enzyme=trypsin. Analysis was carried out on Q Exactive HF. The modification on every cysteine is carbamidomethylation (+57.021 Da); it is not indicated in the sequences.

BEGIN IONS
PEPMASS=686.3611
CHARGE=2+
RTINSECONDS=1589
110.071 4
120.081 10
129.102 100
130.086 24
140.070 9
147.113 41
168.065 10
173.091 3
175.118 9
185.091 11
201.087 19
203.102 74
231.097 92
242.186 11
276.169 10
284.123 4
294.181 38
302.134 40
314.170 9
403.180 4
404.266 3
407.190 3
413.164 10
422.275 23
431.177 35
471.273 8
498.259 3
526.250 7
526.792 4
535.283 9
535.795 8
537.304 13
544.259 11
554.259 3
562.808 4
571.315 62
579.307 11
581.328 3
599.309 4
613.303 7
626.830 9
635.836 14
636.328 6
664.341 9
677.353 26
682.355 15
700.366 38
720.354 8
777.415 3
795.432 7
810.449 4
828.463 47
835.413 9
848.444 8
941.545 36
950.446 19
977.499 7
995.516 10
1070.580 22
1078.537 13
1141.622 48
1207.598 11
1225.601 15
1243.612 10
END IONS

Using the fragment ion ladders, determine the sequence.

For precursor m/z 686.3611 and charge 2+: neutral mass 1370.708 Da.

From the C-terminus, the y series, with water plus one proton (19.018) as its origin:
y1 147.113: +128.095 = K
y2 294.181: +147.068 = F
y3 422.275: +128.094 = K
y4 537.304: +115.029 = D
y5 700.366: +163.062 = Y
y6 828.463: +128.097 = K
y7 941.545: +113.082 = L/I
y8 1070.580: +129.035 = E
y9 1141.622: +71.042 = A
Subtracting the last y ion from MH+: 230.09 = perhaps E + T, or M + V (order unknown)

b ions, from the N-terminus, starting at a proton (1.007):
b2 231.097: +230.090 = perhaps E + T, or M + V (order unknown)
b3 302.134: +71.037 = A
b4 431.177: +129.043 = E
b5 544.259: +113.082 = L/I
b7 835.413: +291.154 = perhaps K + Y (order unknown)
b8 950.446: +115.033 = D
b9 1078.537: +128.091 = K
b10 1225.601: +147.064 = F
Final b -> MH+ less water: 128.10 = K

That gives <gap 230.090>AELKYDKFK; these steps do not settle the rest. Leu and Ile weigh the same, so both are written L.

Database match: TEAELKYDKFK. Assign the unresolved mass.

- TE: calculated 230.090, observed 230.090
The peptide's calculated mass is 1370.708 Da.

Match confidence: 99%
Peak identities: immonium F at 120.081 | y1-H2O at 129.102 | y1-NH3 at 130.086 | y1 at 147.113 | int(EA-CO) at 173.091 | int(EA) at 201.087 | a2 at 203.102 | b2 at 231.097 | int(LK) at 242.186 | y2-H2O at 276.169 | b3-H2O at 284.123 | y2 at 294.181 | b3 at 302.134 | int(AEL) at 314.170 | a4 at 403.180 | y3-H2O at 404.266 | int(KYD) at 407.190 | b4-H2O at 413.164 | y3 at 422.275 | b4 at 431.177 | y7 2+ at 471.273 | b5-H2O at 526.250 | y8-H2O 2+ at 526.792 | int(KYDK) at 535.283 | y8 2+ at 535.795 | y4 at 537.304 | b5 at 544.259 | int(YDKF) at 554.259 | y9-NH3 2+ at 562.808 | y9 2+ at 571.315 | b10 2+ at 613.303 | y10-H2O 2+ at 626.830 | y10 2+ at 635.836 | p-H2O 2+ at 677.353 | y5-H2O at 682.355 | y5 at 700.366 | y6-H2O at 810.449 | y6 at 828.463 | b7 at 835.413 | y7 at 941.545 | b8 at 950.446 | y8 at 1070.580 | b9 at 1078.537 | y9 at 1141.622 | b10-H2O at 1207.598 | b10 at 1225.601